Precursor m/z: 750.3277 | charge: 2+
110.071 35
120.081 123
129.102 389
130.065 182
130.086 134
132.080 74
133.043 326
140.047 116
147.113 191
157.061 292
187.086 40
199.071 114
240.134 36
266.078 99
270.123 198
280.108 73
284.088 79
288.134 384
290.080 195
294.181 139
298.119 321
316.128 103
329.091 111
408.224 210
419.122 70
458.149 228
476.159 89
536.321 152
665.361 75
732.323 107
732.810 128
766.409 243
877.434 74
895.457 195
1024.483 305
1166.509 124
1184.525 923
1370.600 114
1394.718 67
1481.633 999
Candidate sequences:
* EWC[Carbamidomethyl]EETEKNFK (confidence 0.99)
Intensity explained: 61%; Bonds covered: 10 of 10; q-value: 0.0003; From protein: C2 domain-containing protein (NEMVEDRAFT_v1g98802, A7RZG6); Location: 1486-1496; Protein's organism: Nematostella vectensis; Precursor neutral mass: 1498.641 Da
Fragment ions:
mz,ion
147.113,y1
294.181,y2
408.224,y3
536.321,y4
665.361,y5
766.409,y6
895.457,y7
1184.525,y9
1370.600,y10
316.128,b2
476.159,b3
129.102,y1-H2O
130.086,y1-NH3
877.434,y7-H2O
1166.509,y9-H2O
298.119,b2-H2O
458.149,b3-H2O
288.134,a2
290.080,int(C[Carbamidomethyl]E)
419.122,int(C[Carbamidomethyl]EE)
120.081,F immonium
133.043,C(cam) immonium

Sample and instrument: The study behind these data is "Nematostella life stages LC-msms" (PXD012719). The material is from Nematostella vectensis. Proteolysis was carried out with trypsin. Instrument used: Q Exactive. The software merged each recognised isotope cluster into one peak at charge 1.